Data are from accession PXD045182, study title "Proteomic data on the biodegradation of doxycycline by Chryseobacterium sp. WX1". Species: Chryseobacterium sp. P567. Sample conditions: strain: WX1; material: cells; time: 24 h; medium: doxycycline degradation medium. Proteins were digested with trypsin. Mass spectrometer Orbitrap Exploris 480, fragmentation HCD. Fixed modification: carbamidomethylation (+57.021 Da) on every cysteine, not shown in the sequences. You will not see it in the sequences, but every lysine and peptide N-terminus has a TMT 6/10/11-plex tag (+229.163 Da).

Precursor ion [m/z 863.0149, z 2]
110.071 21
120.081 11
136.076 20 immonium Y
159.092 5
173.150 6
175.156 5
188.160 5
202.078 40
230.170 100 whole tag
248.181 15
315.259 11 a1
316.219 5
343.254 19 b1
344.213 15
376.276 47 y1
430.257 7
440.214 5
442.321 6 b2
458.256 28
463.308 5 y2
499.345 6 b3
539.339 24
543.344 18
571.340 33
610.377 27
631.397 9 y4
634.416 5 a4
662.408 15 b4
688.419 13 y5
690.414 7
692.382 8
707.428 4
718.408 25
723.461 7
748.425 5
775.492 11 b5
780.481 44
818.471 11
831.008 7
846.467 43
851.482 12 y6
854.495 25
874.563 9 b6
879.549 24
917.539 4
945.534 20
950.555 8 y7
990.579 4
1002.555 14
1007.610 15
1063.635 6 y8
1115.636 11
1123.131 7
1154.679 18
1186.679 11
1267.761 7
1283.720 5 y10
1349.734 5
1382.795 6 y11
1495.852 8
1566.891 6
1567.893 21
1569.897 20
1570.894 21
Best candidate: LVGYIVYGPASK (fairly high, 90%)
Precursor error: -7.3 ppm
Cleavages seen: 10 of 11
Observed mass: 1724.015 Da